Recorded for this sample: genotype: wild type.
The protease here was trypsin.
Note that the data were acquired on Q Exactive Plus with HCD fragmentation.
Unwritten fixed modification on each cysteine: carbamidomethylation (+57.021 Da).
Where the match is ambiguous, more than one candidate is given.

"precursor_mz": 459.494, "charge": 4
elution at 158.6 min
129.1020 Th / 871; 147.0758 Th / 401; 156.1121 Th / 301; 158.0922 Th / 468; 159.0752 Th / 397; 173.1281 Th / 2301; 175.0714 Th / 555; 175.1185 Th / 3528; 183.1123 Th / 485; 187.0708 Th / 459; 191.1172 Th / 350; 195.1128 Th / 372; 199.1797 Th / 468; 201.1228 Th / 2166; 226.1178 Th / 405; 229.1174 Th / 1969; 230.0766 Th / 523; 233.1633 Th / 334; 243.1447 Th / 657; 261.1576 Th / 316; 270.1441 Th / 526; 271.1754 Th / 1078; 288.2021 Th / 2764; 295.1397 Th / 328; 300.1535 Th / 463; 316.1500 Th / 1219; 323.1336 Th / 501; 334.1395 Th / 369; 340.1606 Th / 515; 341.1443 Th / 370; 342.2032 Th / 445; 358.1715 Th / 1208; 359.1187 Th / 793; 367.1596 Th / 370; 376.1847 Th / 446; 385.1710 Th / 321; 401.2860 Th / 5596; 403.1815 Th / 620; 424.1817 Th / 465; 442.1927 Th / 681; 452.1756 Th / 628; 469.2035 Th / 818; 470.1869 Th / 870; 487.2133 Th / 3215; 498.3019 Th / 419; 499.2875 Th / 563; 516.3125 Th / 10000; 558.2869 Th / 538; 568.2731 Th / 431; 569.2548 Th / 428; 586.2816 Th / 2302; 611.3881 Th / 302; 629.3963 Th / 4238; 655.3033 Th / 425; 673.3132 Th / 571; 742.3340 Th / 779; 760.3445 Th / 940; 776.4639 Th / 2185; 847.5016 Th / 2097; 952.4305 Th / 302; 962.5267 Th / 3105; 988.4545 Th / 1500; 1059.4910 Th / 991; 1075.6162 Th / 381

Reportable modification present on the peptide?
No reportable modification.

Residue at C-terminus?
That is arginine (R).

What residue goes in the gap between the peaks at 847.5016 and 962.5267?
The difference is 115.0251, which corresponds to aspartate (D), residue mass 115.0269.

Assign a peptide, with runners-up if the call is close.
KNDEVSSLDAFLDLIR
Estimated probability: 99%

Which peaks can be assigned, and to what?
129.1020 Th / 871 ?; 147.0758 Th / 401 internal SS-CO; 156.1121 Th / 301 ?; 158.0922 Th / 468 y1-NH3+; 159.0752 Th / 397 internal DA-CO; 173.1281 Th / 2301 internal SL-CO; 175.0714 Th / 555 internal SS; 175.1185 Th / 3528 y1+; 183.1123 Th / 485 internal SL-H2O; 187.0708 Th / 459 internal DA; 191.1172 Th / 350 ?; 195.1128 Th / 372 ?; 199.1797 Th / 468 ?; 201.1228 Th / 2166 internal SL; 226.1178 Th / 405 b2-NH3+; 229.1174 Th / 1969 internal EV; 230.0766 Th / 523 internal ND; 233.1633 Th / 334 internal FL-CO; 243.1447 Th / 657 b2+; 261.1576 Th / 316 internal FL; 270.1441 Th / 526 ?; 271.1754 Th / 1078 y2-NH3+; 288.2021 Th / 2764 y2+; 295.1397 Th / 328 ?; 300.1535 Th / 463 internal LDA; 316.1500 Th / 1219 internal EVS; 323.1336 Th / 501 ?; 334.1395 Th / 369 internal DAF; 340.1606 Th / 515 b3-H2O+; 341.1443 Th / 370 b3-NH3+; 342.2032 Th / 445 internal LDL; 358.1715 Th / 1208 b3+; 359.1187 Th / 793 internal NDE; 367.1596 Th / 370 ?; 376.1847 Th / 446 internal FLD; 385.1710 Th / 321 ?; 401.2860 Th / 5596 y3+; 403.1815 Th / 620 internal EVSS; 424.1817 Th / 465 ?; 442.1927 Th / 681 ?; 452.1756 Th / 628 ?; 469.2035 Th / 818 b4-H2O+; 470.1869 Th / 870 b4-NH3+; 487.2133 Th / 3215 b4+; 498.3019 Th / 419 y4-H2O+; 499.2875 Th / 563 y4-NH3+; 516.3125 Th / 10000 y4+; 558.2869 Th / 538 a5+; 568.2731 Th / 431 b5-H2O+; 569.2548 Th / 428 b5-NH3+; 586.2816 Th / 2302 b5+; 611.3881 Th / 302 y5-H2O+; 629.3963 Th / 4238 y5+; 655.3033 Th / 425 b6-H2O+; 673.3132 Th / 571 b6+; 742.3340 Th / 779 b7-H2O+; 760.3445 Th / 940 b7+; 776.4639 Th / 2185 y6+; 847.5016 Th / 2097 y7+; 952.4305 Th / 302 ?; 962.5267 Th / 3105 y8+; 988.4545 Th / 1500 b9+; 1059.4910 Th / 991 b10+; 1075.6162 Th / 381 y9+

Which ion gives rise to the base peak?
The ion at m/z 516.3125 is y4+, corresponding to the last 4 residues (DLIR), charge 1+.

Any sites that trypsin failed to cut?
1 missed, following K1.